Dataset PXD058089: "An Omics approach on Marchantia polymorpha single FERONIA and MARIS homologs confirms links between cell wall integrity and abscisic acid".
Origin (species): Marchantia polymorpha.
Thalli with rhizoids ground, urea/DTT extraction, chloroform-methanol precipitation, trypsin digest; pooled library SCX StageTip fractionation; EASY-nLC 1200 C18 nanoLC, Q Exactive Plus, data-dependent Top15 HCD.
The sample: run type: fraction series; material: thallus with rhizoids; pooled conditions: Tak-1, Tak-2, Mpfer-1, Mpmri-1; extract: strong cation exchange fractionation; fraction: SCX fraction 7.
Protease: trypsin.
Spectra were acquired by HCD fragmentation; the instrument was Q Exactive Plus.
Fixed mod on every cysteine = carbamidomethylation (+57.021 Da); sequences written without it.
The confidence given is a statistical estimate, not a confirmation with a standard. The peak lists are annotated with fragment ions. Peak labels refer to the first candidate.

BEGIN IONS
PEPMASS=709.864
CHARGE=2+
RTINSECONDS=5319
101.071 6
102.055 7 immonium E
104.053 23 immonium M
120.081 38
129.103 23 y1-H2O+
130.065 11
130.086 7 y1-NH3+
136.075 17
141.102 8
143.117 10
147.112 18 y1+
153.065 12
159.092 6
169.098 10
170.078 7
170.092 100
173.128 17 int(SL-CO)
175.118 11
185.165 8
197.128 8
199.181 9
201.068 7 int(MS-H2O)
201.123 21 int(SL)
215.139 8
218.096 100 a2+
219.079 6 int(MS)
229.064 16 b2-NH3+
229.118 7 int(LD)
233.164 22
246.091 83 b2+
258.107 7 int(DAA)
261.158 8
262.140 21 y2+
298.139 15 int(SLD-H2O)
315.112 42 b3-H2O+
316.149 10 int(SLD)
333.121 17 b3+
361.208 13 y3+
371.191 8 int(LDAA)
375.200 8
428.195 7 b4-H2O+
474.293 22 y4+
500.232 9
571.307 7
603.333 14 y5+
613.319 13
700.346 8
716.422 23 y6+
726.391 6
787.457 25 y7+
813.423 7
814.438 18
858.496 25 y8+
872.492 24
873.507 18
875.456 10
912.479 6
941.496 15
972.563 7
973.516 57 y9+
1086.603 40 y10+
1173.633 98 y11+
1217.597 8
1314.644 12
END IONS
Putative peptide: NMSLDAALELVDK
Estimated confidence: 0.99
Next best: -
PTMs: none
Elemental formula: C60H103N15O22S
Intensity explained: 62%
Bonds covered: 11 of 12
Protein: Proteasome subunit beta (AXG93_402s1200, A0A176WC47)
Protein positions: 149-161
Taxon: Marchantia polymorpha
Neutral mass: 1417.713 Da
Order taken from the database: N1-M2